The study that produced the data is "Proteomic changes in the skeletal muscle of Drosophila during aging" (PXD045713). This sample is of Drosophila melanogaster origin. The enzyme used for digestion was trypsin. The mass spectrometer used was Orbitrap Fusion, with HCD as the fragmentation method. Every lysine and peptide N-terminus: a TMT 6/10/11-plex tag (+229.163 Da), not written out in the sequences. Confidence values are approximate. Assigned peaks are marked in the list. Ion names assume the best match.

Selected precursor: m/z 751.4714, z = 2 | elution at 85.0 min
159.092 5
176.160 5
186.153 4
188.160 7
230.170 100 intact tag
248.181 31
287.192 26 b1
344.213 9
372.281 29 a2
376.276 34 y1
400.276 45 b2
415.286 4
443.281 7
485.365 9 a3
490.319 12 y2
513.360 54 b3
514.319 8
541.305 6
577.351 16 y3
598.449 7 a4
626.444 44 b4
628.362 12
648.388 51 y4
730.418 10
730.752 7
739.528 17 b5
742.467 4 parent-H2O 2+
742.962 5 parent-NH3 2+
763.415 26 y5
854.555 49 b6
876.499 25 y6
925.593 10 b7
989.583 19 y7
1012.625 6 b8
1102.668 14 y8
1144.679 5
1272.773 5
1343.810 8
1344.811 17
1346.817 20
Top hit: GILLLDASNK, firm
Monoisotopic mass: 1500.9281 Da | Error: +0.1 ppm | Matched intensity: 78% | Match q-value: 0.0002 | Residues whose order the peaks leave open: none